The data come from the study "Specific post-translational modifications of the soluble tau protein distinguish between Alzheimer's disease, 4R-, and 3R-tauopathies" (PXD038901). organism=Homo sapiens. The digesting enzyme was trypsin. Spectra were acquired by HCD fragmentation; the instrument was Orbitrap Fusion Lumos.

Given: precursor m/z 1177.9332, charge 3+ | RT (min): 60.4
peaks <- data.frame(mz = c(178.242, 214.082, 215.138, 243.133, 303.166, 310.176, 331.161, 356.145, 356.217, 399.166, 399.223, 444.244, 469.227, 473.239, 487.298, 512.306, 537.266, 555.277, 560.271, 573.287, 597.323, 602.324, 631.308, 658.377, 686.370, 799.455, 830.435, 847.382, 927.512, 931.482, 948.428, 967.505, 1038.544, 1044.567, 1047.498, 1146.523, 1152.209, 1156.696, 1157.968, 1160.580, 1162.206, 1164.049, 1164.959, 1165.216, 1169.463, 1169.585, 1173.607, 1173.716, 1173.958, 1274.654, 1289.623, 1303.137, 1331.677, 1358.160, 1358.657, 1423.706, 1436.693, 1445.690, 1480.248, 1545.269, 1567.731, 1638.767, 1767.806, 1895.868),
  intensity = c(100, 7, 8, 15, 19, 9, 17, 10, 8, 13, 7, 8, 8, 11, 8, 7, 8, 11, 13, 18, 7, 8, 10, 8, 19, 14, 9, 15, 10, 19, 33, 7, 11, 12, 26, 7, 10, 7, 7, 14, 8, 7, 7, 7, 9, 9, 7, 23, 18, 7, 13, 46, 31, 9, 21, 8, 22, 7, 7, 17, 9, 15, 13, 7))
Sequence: SSGVLEILQPEEIKLQEAMFELVTSEASYYK
Probability correct: 99%
Mods: none
Elemental formula: C159H251N35O53S
Monoisotopic mass: 3530.7742 Da
Precursor mass error: +1.0 ppm
Share of listed intensity explained: 56%
Backbone bonds with an ion: 20 of 30
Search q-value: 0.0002
Measured neutral mass: 3530.778 Da
Labelled peaks: 310.176 [y2], 473.239 [y3], 560.271 [y4], 631.308 [y5], 847.382 [y7], 948.428 [y8], 1047.498 [y9], 1160.580 [y10], 1289.623 [y11], 1436.693 [y12], 1567.731 [y13], 1638.767 [y14], 1767.806 [y15], 1895.868 [y16], 1303.137 [y22^2], 1423.706 [y24^2], 1480.248 [y25^2], 331.161 [b4], 444.244 [b5], 573.287 [b6], 686.370 [b7], 799.455 [b8], 927.512 [b9], 1358.160 [y23-18^2], 1358.657 [y23-17^2], 214.082 [b3-18], 555.277 [b6-18], 303.166 [a4], 658.377 [a7], 215.138 [internal-LE-28], 243.133 [internal-LE], 356.145 [internal-PEE], 356.217 [internal-LEI], 399.223 [internal-GVLE], 469.227 [internal-PEEI], 597.323 [internal-PEEIK]